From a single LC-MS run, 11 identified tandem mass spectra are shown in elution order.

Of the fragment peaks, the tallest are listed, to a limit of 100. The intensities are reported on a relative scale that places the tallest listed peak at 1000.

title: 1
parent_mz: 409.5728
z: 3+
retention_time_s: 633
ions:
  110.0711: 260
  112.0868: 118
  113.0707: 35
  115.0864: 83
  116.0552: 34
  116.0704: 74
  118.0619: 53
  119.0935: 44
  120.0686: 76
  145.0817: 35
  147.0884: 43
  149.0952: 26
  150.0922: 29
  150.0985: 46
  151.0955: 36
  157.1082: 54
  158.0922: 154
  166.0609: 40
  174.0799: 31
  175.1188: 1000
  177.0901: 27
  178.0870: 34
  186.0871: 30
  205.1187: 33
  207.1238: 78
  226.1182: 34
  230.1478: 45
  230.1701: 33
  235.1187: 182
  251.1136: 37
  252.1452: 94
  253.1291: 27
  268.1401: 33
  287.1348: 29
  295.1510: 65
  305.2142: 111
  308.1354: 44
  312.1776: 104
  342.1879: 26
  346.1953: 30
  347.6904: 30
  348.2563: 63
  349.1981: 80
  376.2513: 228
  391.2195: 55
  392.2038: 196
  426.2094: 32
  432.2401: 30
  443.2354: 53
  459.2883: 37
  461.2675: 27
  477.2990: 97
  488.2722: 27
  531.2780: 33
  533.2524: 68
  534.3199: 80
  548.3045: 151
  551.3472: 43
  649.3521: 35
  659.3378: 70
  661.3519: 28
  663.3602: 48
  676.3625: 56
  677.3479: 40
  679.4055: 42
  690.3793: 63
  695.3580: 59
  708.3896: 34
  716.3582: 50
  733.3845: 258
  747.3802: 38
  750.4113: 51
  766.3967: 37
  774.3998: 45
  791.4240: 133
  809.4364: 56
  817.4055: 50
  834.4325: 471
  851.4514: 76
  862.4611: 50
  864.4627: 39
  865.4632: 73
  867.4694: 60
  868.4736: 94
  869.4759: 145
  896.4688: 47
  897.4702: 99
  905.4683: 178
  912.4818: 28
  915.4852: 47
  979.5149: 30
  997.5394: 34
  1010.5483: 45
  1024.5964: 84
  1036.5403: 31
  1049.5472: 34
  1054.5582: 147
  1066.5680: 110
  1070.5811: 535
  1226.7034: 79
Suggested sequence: [TMTpro]-ATGQRPHR
Match confidence: 0.99
Share of listed intensity explained: 50%
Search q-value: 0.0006
Order not shown by the fragments: Q4-R5
Interpreted peaks:
immonium H 110.0711
immonium R-17 112.0868
y1-18 157.1082
y1-17 158.0922
y1 175.1188
internal GQ 186.0871
y3(2+) 205.1187
internal PH-28 207.1238
internal PH 235.1187
internal TGQ 287.1348
y2-17 295.1510
intact tag 305.2142
y2 312.1776
internal GQR 342.1879
a1 348.2563
b1 376.2513
y3-18 391.2195
y3-17 392.2038
internal TGQR 443.2354
b2-18 459.2883
b2 477.2990
b3 534.3199
y4-17 548.3045
y5-17 676.3625
y6-17 733.3845
y6 750.4113
y7-17 834.4325
y7 851.4514
prec 1226.7034

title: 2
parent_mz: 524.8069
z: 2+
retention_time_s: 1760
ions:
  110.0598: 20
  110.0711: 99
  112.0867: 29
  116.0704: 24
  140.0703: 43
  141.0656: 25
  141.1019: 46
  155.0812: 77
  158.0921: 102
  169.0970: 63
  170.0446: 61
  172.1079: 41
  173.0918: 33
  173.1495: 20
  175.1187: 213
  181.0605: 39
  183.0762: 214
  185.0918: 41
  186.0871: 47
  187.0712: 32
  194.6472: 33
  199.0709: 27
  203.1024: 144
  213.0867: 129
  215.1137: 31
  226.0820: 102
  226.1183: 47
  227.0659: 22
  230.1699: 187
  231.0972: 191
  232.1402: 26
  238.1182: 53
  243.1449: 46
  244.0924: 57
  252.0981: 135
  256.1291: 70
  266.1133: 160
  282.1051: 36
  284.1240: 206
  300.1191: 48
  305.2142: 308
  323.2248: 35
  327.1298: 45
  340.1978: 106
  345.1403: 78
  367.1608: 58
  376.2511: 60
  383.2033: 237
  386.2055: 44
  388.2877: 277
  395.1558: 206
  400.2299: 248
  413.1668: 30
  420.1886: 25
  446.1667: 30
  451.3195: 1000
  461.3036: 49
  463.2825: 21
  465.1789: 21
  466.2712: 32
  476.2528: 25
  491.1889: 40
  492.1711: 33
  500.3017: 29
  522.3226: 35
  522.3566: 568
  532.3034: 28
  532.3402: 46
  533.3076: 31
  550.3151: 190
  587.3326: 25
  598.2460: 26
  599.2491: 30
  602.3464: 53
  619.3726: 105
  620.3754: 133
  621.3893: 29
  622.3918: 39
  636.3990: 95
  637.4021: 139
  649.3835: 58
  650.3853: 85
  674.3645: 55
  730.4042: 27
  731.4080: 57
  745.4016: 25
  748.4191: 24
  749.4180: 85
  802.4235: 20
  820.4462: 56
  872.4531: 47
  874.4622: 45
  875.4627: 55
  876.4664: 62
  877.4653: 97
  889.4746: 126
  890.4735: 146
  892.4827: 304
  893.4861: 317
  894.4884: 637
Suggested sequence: [TMTpro]-ASSVPAGR
Match confidence: 0.90
Share of listed intensity explained: 16%
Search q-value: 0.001
Order not shown by the fragments: P5-A6
Interpreted peaks:
immonium R-17 112.0867
y1-17 158.0921
y1 175.1187
y2-17 215.1137
y2 232.1402
intact tag 305.2142
b1 376.2511
y4-17 383.2033
y4 400.2299
b2 463.2825
a3 522.3226
b3-18 532.3034
b3 550.3151
a4 621.3893
b4 649.3835

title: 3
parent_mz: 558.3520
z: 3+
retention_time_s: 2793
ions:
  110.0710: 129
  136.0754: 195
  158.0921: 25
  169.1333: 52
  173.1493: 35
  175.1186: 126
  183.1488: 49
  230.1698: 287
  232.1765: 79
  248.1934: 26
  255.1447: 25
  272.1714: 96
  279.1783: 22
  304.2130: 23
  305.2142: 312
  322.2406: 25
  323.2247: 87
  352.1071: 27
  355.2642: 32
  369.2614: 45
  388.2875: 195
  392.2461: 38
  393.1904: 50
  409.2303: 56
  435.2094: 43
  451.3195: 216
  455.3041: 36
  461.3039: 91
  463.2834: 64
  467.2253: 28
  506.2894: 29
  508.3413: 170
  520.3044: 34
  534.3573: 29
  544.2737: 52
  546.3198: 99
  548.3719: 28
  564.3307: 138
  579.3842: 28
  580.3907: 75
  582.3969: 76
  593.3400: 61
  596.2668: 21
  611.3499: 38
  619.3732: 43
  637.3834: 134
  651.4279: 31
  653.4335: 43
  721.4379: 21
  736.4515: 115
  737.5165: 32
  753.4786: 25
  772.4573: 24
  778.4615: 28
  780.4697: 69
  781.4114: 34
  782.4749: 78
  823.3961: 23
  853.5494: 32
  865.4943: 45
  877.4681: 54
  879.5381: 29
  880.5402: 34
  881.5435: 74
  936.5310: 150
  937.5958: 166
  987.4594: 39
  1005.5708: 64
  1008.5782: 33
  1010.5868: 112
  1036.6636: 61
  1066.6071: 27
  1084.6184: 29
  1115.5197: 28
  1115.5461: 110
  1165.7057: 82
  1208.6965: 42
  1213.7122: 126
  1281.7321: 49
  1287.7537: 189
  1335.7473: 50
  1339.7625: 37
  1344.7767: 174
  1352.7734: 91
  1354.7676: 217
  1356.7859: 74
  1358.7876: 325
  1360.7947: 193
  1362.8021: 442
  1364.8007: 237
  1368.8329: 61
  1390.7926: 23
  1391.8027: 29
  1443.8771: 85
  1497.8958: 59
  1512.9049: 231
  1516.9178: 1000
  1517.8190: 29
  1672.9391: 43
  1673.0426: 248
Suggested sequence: [TMTpro]-K[TMTpro]AEVEGK[TMTpro]
Match confidence: 0.90
Share of listed intensity explained: 20%
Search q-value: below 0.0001
Order not shown by the fragments: none
Interpreted peaks:
intact tag 305.2142
b1(2+) 369.2614
y1 451.3195
y2 508.3413
y3-18 619.3732
y3 637.3834
y4 736.4515
b1 737.5165
y5 865.4943
y6 936.5310
b3 937.5958
b4 1036.6636
b5 1165.7057
prec 1673.0426

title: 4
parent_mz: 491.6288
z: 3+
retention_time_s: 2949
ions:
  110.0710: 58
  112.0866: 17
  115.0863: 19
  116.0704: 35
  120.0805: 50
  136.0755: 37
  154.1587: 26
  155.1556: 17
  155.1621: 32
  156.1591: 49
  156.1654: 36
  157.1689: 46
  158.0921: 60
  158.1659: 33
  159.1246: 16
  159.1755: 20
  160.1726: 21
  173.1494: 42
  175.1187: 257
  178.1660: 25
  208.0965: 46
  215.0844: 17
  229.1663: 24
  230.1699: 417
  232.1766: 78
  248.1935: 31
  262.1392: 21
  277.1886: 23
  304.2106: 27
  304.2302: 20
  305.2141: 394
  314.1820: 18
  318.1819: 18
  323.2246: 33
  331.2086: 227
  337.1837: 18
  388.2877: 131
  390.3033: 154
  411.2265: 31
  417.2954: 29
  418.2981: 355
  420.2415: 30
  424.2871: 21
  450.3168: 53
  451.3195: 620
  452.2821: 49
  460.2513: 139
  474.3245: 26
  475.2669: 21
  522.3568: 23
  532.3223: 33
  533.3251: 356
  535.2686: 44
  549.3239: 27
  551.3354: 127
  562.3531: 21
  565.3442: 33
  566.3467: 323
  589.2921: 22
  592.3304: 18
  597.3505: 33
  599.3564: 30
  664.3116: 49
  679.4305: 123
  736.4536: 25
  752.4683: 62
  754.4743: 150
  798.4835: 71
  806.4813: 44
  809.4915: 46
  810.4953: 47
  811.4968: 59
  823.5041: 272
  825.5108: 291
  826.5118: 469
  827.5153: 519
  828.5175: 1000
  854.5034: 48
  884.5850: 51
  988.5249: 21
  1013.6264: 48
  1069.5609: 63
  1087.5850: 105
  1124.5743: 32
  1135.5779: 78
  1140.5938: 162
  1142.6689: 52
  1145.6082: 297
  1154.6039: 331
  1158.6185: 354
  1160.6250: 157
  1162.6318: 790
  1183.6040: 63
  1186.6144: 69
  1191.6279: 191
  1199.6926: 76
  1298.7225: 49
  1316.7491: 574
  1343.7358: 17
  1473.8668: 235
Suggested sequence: [TMTpro]-FK[TMTpro]EEGVR
Match confidence: 0.90
Share of listed intensity explained: 12%
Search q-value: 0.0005
Order not shown by the fragments: none
Interpreted peaks:
immonium R-17 112.0866
immonium F 120.0805
y1-17 158.0921
y1 175.1187
intact tag 305.2141
y3-17 314.1820
y3 331.2086
a1 424.2871
b1 452.2821
y4 460.2513
y5 589.2921
b2 884.5850
b3 1013.6264
b4 1142.6689
b5 1199.6926

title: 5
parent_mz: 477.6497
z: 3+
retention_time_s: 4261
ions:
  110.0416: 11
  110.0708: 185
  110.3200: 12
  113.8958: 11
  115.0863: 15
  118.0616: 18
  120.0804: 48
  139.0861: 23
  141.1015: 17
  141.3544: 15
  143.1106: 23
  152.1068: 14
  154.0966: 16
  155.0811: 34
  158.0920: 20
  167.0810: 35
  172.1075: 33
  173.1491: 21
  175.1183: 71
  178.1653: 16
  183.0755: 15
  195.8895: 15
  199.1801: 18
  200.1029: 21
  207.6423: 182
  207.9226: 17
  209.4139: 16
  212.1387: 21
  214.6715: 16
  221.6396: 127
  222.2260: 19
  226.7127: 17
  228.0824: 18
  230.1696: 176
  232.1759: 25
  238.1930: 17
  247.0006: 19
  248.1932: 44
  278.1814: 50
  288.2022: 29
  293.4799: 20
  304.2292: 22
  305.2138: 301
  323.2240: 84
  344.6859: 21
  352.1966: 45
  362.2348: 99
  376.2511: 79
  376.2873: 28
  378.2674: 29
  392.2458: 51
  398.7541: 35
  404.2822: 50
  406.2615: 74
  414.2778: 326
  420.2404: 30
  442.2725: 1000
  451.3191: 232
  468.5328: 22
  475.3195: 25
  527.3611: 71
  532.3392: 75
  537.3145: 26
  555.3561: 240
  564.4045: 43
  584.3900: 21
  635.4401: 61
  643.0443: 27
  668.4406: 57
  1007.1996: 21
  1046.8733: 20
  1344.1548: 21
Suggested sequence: [TMTpro]-HLLQAIK[TMTpro]
Match confidence: 0.95
Share of listed intensity explained: 58%
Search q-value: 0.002
Order not shown by the fragments: none
Interpreted peaks:
immonium H 110.0708
internal QA-28 172.1075
internal QA 200.1029
b1(2+) 221.6396
b2(2+) 278.1814
intact tag 305.2138
b4(2+) 398.7541
a1 414.2778
b1 442.2725
y1 451.3191
a2 527.3611
b2 555.3561
y2 564.4045
y3 635.4401
b3 668.4406

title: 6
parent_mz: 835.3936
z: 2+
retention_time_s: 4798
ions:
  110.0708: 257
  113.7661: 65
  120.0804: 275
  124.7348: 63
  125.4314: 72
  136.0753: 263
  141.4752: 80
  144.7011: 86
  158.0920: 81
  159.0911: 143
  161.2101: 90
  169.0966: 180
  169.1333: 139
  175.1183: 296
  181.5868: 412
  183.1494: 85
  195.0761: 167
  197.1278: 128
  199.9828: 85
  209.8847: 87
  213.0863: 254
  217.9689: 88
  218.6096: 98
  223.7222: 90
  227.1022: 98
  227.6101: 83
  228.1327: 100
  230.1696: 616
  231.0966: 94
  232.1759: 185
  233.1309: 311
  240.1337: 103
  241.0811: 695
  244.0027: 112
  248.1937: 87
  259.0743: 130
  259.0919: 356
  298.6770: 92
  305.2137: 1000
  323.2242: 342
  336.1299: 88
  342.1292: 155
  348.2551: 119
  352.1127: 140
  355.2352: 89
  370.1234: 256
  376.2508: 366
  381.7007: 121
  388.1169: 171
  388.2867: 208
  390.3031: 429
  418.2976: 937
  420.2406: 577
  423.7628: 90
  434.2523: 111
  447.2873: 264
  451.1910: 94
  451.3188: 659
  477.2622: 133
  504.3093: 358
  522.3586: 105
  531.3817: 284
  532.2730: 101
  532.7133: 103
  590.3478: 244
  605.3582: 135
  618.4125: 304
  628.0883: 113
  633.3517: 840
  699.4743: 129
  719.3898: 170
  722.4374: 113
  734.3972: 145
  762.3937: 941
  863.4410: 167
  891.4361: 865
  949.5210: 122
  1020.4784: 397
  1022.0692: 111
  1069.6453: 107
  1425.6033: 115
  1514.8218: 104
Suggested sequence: [TMTpro]-AAGEEEEEEM[Oxidation]LI
Match confidence: 0.99
Share of listed intensity explained: 30%
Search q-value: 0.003
Order not shown by the fragments: E8-M10
Interpreted peaks:
intact tag 305.2137
a1 348.2551
b1 376.2508
b2 447.2873
b3 504.3093
a4 605.3582
b4 633.3517
a5 734.3972
b5 762.3937
a6 863.4410
b6 891.4361
b7 1020.4784
b10 1425.6033

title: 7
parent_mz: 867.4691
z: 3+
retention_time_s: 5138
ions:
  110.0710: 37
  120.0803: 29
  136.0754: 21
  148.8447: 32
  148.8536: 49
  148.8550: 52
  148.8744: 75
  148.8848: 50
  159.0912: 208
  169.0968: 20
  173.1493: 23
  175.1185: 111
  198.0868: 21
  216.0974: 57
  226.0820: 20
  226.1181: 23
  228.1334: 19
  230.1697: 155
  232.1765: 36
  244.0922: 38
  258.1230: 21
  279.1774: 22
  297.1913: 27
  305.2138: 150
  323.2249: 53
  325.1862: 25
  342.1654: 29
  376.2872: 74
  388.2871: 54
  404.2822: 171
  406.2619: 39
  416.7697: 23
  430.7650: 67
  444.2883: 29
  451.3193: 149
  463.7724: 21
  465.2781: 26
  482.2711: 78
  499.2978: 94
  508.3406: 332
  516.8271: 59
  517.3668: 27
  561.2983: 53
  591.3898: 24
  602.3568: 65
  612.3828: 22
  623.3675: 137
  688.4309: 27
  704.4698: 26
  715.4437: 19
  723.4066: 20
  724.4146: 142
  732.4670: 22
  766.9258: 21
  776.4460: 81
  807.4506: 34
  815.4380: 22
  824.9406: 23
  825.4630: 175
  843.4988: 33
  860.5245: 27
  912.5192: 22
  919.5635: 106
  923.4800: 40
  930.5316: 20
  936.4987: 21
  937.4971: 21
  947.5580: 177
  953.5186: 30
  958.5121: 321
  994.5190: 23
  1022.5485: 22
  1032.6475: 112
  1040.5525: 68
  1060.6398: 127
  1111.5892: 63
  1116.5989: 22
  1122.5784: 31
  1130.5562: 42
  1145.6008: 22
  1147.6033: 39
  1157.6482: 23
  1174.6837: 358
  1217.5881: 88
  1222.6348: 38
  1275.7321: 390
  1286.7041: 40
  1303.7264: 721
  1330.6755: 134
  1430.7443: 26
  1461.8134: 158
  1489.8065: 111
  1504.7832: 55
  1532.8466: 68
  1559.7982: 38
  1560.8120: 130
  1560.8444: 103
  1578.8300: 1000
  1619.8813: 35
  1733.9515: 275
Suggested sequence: [TMTpro]-RSALQSINEWASQTTDGK[TMTpro]
Match confidence: 0.99
Share of listed intensity explained: 50%
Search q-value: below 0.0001
Order not shown by the fragments: R1-L4
Interpreted peaks:
immonium W 159.0912
intact tag 305.2138
b5(2+) 430.7650
y1 451.3193
b6-18(2+) 465.2781
y2 508.3406
a3 591.3898
b3-17 602.3568
y3 623.3675
a4 704.4698
b4-17 715.4437
y4 724.4146
b4 732.4670
y5-18 807.4506
b12-18(2+) 815.4380
y5 825.4630
b5-17 843.4988
b5 860.5245
a6 919.5635
b6-17 930.5316
y6-17 936.4987
y6-17 iso1 937.4971
b6 947.5580
y6 953.5186
y7-18 1022.5485
a7 1032.6475
y7 1040.5525
b7 1060.6398
y8 1111.5892
b8-17 1157.6482
b8 1174.6837
a9 1275.7321
b9-17 1286.7041
b9 1303.7264
a10 1461.8134
b10 1489.8065
a11 1532.8466
b11 1560.8444

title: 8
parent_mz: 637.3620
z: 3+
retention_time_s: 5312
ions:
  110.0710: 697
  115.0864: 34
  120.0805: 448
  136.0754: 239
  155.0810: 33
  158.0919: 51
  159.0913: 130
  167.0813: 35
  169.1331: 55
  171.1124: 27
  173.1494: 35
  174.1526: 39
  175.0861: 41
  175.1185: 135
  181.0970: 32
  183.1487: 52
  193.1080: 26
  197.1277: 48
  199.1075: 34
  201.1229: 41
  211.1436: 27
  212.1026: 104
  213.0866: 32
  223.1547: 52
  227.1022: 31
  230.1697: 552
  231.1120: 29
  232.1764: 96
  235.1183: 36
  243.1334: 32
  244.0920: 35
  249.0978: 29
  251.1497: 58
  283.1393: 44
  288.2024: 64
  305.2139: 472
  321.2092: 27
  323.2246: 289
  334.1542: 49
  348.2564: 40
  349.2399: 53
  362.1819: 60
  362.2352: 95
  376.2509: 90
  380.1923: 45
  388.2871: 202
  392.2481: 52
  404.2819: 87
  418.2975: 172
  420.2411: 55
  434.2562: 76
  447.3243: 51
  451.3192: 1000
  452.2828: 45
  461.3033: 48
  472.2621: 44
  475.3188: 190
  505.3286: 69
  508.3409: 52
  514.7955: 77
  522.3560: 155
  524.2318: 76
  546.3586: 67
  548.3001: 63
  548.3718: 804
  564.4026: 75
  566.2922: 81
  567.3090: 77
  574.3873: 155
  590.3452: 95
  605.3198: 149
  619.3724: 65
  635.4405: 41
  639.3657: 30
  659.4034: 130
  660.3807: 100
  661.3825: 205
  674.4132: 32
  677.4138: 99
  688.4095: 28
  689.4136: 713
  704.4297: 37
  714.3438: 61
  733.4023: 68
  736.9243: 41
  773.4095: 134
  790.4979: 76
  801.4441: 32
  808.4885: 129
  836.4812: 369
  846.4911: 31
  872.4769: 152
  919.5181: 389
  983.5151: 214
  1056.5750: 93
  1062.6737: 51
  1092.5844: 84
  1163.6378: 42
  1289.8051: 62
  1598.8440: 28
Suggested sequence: [TMTpro]-GLVDFM[Oxidation]HLEPK[TMTpro]
Match confidence: 0.99
Share of listed intensity explained: 53%
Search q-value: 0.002
Order not shown by the fragments: none
Interpreted peaks:
immonium H 110.0710
immonium F 120.0805
internal EP-28 199.1075
internal HL-28 223.1547
internal EP 227.1022
internal LE 243.1334
internal HL 251.1497
intact tag 305.2139
internal HLE-18 362.1819
b1 362.2352
internal HLE 380.1923
a2 447.3243
y1 451.3192
b2 475.3188
y2 548.3718
b3 574.3873
y3-18 659.4034
y3-17 660.3807
y3 677.4138
b4 689.4136
y4 790.4979
a5 808.4885
b5 836.4812
b6-64 919.5181
b6 983.5151
y6-18 1056.5750

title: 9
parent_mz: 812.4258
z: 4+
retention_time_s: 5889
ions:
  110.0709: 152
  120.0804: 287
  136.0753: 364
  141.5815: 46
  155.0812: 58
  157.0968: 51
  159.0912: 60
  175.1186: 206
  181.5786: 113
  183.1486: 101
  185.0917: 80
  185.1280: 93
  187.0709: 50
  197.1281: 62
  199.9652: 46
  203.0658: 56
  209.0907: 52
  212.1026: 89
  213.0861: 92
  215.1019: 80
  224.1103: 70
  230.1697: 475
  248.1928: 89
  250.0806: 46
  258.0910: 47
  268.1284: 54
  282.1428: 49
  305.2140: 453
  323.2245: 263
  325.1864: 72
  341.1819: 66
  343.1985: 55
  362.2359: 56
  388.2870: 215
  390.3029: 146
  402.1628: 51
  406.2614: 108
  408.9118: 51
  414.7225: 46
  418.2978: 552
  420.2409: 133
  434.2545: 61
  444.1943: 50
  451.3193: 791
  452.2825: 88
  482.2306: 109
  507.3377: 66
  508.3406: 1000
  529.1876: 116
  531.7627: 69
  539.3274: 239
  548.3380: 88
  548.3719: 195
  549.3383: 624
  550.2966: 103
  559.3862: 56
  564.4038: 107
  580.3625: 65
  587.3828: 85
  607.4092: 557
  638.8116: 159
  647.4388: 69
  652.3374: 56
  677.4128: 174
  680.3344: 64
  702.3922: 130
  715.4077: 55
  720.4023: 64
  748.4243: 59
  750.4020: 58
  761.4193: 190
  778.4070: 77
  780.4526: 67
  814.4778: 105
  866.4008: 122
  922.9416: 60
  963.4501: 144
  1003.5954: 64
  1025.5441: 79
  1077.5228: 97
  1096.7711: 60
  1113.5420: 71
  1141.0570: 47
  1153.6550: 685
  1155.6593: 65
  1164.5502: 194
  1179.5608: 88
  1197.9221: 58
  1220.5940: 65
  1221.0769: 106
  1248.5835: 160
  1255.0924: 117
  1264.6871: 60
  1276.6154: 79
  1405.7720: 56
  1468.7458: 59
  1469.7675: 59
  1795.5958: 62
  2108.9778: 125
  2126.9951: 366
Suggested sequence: [TMTpro]-IMPDSNDSPPAEREPGEVVDSLVGK[TMTpro]
Match confidence: 0.90
Share of listed intensity explained: 39%
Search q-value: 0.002
Order not shown by the fragments: P3-D4, S5-D7, P9-E17, V19-D20, S21-L22
Interpreted peaks:
internal SPP 282.1428
intact tag 305.2140
a1 390.3029
b1 418.2978
y1 451.3193
y2 508.3406
internal PDSND 529.1876
b2 549.3383
y3 607.4092
internal PPAERE 680.3344
b4 761.4193
b7 1077.5228
b18(2+) 1113.5420
b8 1164.5502
b20(2+) 1220.5940
b21-18(2+) 1255.0924
b17-18 2108.9778
b17 2126.9951

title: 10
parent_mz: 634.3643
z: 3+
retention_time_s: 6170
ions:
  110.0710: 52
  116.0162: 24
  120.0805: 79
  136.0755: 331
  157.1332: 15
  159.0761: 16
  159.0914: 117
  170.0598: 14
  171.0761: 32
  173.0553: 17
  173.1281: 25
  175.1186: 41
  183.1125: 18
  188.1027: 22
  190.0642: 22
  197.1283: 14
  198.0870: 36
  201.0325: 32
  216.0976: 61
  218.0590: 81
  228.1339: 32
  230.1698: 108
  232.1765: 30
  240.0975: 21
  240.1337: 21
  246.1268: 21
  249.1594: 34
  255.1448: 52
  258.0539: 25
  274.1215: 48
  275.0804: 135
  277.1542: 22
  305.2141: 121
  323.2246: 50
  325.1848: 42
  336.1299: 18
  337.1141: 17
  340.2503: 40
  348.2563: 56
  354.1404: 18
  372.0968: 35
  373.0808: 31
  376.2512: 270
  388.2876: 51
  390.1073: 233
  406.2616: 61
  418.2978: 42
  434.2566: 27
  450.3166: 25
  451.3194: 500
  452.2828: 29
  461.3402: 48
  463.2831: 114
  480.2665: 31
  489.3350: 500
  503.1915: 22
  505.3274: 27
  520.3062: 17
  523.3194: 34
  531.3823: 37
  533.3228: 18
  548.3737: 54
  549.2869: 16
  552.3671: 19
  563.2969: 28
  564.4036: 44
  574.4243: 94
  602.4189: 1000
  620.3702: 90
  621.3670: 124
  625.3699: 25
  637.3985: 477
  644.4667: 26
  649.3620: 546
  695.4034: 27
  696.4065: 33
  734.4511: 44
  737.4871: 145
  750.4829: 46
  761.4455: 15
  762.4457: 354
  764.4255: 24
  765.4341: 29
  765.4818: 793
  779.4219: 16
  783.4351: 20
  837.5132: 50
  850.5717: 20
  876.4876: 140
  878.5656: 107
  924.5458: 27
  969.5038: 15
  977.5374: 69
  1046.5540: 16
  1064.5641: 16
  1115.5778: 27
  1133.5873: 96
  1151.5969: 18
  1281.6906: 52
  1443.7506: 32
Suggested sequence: [TMTpro]-TGWINTSSIWK[TMTpro]
Match confidence: 0.99
Share of listed intensity explained: 34%
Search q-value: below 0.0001
Order not shown by the fragments: none
Interpreted peaks:
immonium W 159.0914
intact tag 305.2141
b1 406.2616
y1 451.3194
b2 463.2831
y2-17 620.3702
a3 621.3670
y2 637.3985
b3 649.3620
a4 734.4511
y3 750.4829
b4 762.4457
y4 837.5132
b5 876.4876
y5 924.5458
b6 977.5374
b7-18 1046.5540
b7 1064.5641
b8-18 1133.5873
b8 1151.5969

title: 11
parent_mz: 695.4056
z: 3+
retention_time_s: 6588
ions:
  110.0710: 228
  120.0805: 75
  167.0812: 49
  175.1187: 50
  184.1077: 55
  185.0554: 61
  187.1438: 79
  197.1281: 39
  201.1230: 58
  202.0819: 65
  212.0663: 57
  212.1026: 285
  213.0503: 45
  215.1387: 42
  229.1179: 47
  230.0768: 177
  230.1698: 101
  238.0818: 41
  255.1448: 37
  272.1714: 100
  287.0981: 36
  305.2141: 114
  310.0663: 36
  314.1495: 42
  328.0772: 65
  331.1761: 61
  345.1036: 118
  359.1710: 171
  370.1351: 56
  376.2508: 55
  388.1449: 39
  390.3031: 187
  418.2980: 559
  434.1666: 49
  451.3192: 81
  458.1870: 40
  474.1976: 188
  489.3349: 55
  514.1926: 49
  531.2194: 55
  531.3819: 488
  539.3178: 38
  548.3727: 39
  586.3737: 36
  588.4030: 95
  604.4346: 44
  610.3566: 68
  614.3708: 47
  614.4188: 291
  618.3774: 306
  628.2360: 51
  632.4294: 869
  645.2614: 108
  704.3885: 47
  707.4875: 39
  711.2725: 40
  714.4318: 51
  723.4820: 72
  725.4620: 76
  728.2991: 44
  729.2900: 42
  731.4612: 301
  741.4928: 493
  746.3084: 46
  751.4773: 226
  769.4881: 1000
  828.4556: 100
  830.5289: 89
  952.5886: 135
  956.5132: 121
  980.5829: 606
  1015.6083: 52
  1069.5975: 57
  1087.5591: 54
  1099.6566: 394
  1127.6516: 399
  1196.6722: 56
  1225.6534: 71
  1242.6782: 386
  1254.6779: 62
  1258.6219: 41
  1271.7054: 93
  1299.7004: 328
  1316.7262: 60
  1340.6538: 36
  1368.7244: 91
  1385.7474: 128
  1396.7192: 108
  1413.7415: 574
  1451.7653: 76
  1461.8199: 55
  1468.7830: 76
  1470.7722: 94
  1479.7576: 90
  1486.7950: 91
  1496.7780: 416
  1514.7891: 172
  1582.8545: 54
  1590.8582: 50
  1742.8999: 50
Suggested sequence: [TMTpro]-ALELVGQLQDQTVLPR
Match confidence: 0.90
Share of listed intensity explained: 11%
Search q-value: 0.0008
Order not shown by the fragments: G6-Q7, D10-L14
Interpreted peaks:
y1 175.1187
y2-17 255.1448
y2 272.1714
intact tag 305.2141
b1 376.2508
b2 489.3349
b3 618.3774
b4 731.4612
y7 828.4556
b5 830.5289
y8 956.5132
b7 1015.6083
y9 1069.5975
y11 1254.6779

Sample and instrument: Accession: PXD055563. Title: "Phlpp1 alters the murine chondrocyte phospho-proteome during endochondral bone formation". This sample is of Mus musculus origin. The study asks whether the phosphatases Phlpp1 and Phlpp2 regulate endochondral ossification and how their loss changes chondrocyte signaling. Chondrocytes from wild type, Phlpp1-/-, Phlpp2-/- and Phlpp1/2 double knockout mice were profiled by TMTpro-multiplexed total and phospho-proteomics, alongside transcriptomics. Sample details: material: chondrocytes; extract: total protein (unenriched); fraction: 09. Digestion enzyme: trypsin. Spectra were acquired on Orbitrap Fusion Lumos.